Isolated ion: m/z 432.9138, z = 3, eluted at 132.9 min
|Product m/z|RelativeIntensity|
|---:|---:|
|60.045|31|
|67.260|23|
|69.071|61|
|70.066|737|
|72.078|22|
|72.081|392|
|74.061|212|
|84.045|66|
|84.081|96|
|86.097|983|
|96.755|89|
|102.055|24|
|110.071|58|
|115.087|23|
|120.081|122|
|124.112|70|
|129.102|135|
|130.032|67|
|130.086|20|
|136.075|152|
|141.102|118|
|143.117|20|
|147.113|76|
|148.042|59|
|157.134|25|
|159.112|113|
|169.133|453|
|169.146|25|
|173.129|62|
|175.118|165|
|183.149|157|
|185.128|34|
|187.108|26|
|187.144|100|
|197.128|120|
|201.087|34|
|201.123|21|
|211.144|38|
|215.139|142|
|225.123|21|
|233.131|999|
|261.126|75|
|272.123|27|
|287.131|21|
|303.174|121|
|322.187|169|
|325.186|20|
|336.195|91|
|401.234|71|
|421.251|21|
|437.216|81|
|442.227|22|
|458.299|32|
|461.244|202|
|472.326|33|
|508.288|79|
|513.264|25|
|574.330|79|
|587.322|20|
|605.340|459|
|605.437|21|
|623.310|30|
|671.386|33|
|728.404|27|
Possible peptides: {"IAAEVAAPISQAR": 0.90}
Explained intensity: 36% | Bonds covered: 5 of 12 | From protein: Band 7 domain-containing protein (TRIADDRAFT_21614, B3RP39) | Protein positions: 366-378 | Neutral mass: 1295.720 Da | Residues whose order the peaks leave open: I1-A2, A3-A7, S10-A12
Fragment annotation: imm(L/I) at 86.097, imm(P) at 70.066, imm(V) at 72.081, y4+ at 461.244, y1+ at 175.118, y6++ at 336.195, y5+ at 574.330, imm(E-H2O) at 84.045, b2+ at 185.128, y6+ at 671.386, imm(S) at 60.045, int. AAE at 272.123, a2+ at 157.134, imm(E) at 102.055

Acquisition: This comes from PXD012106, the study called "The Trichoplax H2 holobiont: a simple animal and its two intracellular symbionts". Species: Trichoplax sp. H2. Sample conditions: material: whole animals. The enzyme used for digestion was trypsin. Tandem mass spectra were obtained on Q Exactive by means of HCD fragmentation.